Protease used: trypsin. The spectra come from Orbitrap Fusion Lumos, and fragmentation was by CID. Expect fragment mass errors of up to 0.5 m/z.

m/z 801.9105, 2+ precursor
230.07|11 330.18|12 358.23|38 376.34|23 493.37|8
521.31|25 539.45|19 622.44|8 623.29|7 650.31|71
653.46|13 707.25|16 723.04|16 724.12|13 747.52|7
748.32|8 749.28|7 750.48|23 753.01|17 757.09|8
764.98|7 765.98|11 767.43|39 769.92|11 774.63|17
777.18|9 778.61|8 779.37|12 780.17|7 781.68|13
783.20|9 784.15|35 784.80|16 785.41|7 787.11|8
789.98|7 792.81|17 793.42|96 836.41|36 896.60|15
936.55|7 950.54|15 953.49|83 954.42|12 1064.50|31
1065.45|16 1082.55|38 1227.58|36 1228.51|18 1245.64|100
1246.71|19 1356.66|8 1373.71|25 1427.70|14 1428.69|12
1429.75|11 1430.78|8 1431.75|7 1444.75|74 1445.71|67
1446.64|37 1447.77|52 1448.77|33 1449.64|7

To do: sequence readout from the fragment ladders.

Precursor neutral mass is 1601.806 Da (m/z 801.9105, charge state 2+).

y ions read from the C-terminal end; the starting point is water plus a proton (19.018):
y1 376.34: +357.32 = K(+229.16)
y2 539.45: +163.11 = Y
y3 653.46: +114.01 = N
y4 767.43: +113.97 = N
y5 896.60: +129.17 = E
y6 953.49: +56.89 = G
y7 1082.55: +129.06 = E
y8 1245.64: +163.09 = Y
How far from the last y ion to MH+? 357.17 = Q with the terminal +229.16

Series: b; read from: N-terminus; start: a proton (1.007):
b1 358.23: +357.22 = Q with the terminal +229.16
b2 521.31: +163.08 = Y
b3 650.31: +129.00 = E
b4 707.25: +56.94 = G
b5 836.41: +129.16 = E
b6 950.54: +114.13 = N
b7 1064.50: +113.96 = N
b8 1227.58: +163.08 = Y
(MH+ - H2O) less the final b ion: 357.22 = K(+229.16)

Sequence matched: [+229.1629]-QYEGENNYK[+229.1629] (theoretical mass 1601.809 Da).

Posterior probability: 99%
Matched peaks: 330.18 a1 | 358.23 b1 | 376.34 y1 | 493.37 a2 | 521.31 b2 | 539.45 y2 | 622.44 a3 | 650.31 b3 | 653.46 y3 | 707.25 b4 | 750.48 y4-NH3 | 767.43 y4 | 792.81 prec-H2O^2 | 836.41 b5 | 896.60 y5 | 936.55 y6-NH3 | 950.54 b6 | 953.49 y6 | 954.42 y6 13C | 1064.50 b7 | 1065.45 b7 13C | 1082.55 y7 | 1227.58 b8 | 1228.51 b8 13C | 1245.64 y8 | 1246.71 y8 13C